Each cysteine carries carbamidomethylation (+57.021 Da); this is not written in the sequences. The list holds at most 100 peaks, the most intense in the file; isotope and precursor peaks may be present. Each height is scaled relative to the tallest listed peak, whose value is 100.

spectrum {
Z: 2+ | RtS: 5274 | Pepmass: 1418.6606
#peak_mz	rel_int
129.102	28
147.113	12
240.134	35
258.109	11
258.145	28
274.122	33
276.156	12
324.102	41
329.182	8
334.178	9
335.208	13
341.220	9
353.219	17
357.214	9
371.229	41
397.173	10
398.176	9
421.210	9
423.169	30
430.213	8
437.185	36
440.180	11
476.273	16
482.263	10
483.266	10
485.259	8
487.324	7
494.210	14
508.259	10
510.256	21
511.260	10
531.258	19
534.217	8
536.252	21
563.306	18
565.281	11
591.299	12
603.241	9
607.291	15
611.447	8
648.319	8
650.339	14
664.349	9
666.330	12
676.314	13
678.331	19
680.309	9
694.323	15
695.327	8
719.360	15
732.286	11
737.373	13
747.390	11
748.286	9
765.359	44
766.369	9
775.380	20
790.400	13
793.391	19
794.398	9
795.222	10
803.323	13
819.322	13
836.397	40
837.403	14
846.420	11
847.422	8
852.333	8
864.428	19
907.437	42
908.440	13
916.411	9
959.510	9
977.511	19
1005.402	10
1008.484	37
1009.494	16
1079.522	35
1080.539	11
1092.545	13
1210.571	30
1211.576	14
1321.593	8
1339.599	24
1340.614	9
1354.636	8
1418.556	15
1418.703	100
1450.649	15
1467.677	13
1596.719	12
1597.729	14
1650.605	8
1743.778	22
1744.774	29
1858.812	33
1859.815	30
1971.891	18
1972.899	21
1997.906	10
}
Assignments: 147.113: y1 | 276.156: y2 | 476.273: y4 | 563.306: y5 | 650.339: y6 | 737.373: y7 | 1597.729: y15 | 258.145: b2 | 371.229: b3 | 531.258: b4 | 694.323: b5 | 793.391: b6 | 864.428: b7 | 977.511: b8 | 1092.545: b9 | 129.102: y1-H2O | 719.360: y7-H2O | 790.400: y8-H2O | 240.134: b2-H2O | 353.219: b3-H2O | 676.314: b5-H2O | 775.380: b6-H2O | 846.420: b7-H2O | 959.510: b8-H2O | 666.330: a5 | 334.178: int. YVA | 423.169: int. CYV | 437.185: int. LCY | 494.210: int. CYVA | 536.252: int. LCYV | 565.281: int. KLCY | 695.327: b5 isotope | 794.398: b6 isotope | 847.422: b7-H2O isotope
Rank 1: EKLCYVALDFEQ[Deamidated]EMATVASSSSLEK - highly likely
Modifications: deamidation on Q12; Calculated monoisotopic mass: 2835.3194 Da; Error: -4.5 ppm; Backbone bonds with an ion: 15 of 24; Taxon: Homo sapiens; Residues whose order the peaks leave open: E1-K2, E11-A18, S22-L23

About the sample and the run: Species sampled: Homo sapiens. Sample details: clinical group: histologically normal; time: fetal; material: liver; extract: basic reversed-phase peptide fractionation; method: basic reversed-phase fractionation, LTQ Orbitrap Elite; fraction: 08. Enzyme: trypsin. Spectra were acquired by HCD fragmentation.